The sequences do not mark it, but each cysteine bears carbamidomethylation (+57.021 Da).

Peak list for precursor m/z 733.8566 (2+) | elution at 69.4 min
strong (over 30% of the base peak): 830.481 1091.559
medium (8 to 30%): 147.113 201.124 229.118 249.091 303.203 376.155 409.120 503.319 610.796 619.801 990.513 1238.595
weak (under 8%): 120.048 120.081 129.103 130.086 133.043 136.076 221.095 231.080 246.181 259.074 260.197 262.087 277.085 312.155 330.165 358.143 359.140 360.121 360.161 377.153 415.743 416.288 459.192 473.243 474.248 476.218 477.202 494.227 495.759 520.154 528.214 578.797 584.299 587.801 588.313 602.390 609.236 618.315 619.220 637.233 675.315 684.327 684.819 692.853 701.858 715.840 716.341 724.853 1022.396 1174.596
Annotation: 147.113: y1 +K | 246.181: y2 +V | 303.203: y3 +G | 416.288: y4 +L | 503.319: y5 +S | 602.390: y6 +V | 830.481: y8 +PM | 415.743: y8 2+ | 990.513: y9 +C | 495.759: y9 2+ | 1091.559: y10 +T | 1238.595: y11 +M(ox) | 619.801: y11 2+ | 684.327: y12 2+ +E | 229.118: b2 +VE | 376.155: b3 +M(ox) | 477.202: b4 +T | 637.233: b5 +C | 129.103: y1-H2O | 130.086: y1-NH3 | 1174.596: y11-CH4SO | 587.801: y11-CH4SO 2+ | 610.796: y11-H2O 2+ | 675.315: y12-H2O 2+ | 312.155: b3-CH4SO | 358.143: b3-H2O | 459.192: b4-H2O | 619.220: b5-H2O | 201.124: a2 | 609.236: a5 | 701.858: p-CH4SO 2+ | 724.853: p-H2O 2+ | 221.095: internal-M(ox)T-CO | 231.080: internal-M(ox)T-H2O | 249.091: internal-M(ox)T | 259.074: internal-EM(ox)-H2O | 262.087: internal-TC | 277.085: internal-EM(ox) | 359.140: internal-TCP | 409.120: internal-M(ox)TC | 133.043: imm. C(cam)
Candidate: VEM(ox)TCPMVSLGVK
Conf.: firm
PTMs: oxidation on M3
Formula: C61H107N15O20S3
Monoisotopic mass: 1465.6979 Da
Mass error: +0.5 ppm
Matched intensity: 84%
Cleavages seen: 11 of 12
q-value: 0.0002
Neutral mass: 1465.699 Da

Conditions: Organisms in this study: Caenorhabditis briggsae and Pristionchus pacificus. The sample: material: whole animals (gravid adults); genotype: wild type; treatment: IgG control (rabbit IgG); time: adult; extract: immunoprecipitation. The sample was digested using trypsin. Acquisition details: instrument Q Exactive Plus, fragmentation HCD.